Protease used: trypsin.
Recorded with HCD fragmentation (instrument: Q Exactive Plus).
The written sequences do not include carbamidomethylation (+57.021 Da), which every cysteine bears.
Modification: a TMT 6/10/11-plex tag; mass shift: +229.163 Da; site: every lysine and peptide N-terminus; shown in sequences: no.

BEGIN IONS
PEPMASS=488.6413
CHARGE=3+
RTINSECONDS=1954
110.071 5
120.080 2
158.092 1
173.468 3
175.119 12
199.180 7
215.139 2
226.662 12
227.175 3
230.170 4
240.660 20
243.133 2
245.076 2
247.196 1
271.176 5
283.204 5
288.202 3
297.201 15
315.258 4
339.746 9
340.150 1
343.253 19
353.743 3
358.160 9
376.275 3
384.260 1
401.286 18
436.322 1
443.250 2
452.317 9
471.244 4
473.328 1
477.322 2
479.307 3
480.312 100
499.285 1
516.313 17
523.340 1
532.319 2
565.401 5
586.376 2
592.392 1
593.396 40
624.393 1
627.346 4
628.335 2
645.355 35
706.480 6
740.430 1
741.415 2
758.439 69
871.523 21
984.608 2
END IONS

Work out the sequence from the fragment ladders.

Precursor: m/z 488.6413; charge: 3+; neutral mass: 1462.902 Da.

y series, read from the C-terminus, beginning at water plus a proton (19.018):
y1 175.119: +156.101 = R
y2 288.202: +113.083 = L/I
y3 401.286: +113.084 = L/I
y4 516.313: +115.027 = D
y5 645.355: +129.042 = E
y6 758.439: +113.084 = L/I
y7 871.523: +113.084 = L/I
y8 984.608: +113.085 = L/I
MH+ exceeds the last y ion by 479.30, corresponding to perhaps H + L/I, after taking off the terminal +229.16 (order unknown)

b series from the N-terminal end, starting value H+ (1.007):
b1 343.253: +342.246 = L/I with the terminal +229.16
b2 480.312: +137.059 = H
b3 593.396: +113.084 = L/I
b4 706.480: +113.084 = L/I

The spectrum matches LHLILEDIIR, whose calculated mass is 1462.907 Da. The masses do not tell L from I, so that choice is not read from the ladders.

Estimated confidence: 0.99
Fragment matches: b2+ at 480.312, y6+ at 758.439, b3+ at 593.396, y5+ at 645.355, y7+ at 871.523, b2++ at 240.660, b1+ at 343.253, y3+ at 401.286, y4+ at 516.313, b3++ at 297.201, y1+ at 175.119, a2+ at 452.317, LED internal at 358.160, LI-CO internal at 199.180, b4+ at 706.480, imm. H at 110.071, a3+ at 565.401, y2-NH3+ at 271.176, a1+ at 315.258, ILED internal at 471.244, intact tag at 230.170, y5-H2O+ at 627.346, y2+ at 288.202, b4++ at 353.743, LI internal at 227.175, y8+ at 984.608, LE internal at 243.133, ED internal at 245.076, LE-CO internal at 215.139, y6-NH3+ at 741.415, b7++ at 532.319, y1-NH3+ at 158.092, y6-H2O+ at 740.430, LED-H2O internal at 340.150, y4-NH3+ at 499.285, y3-NH3+ at 384.260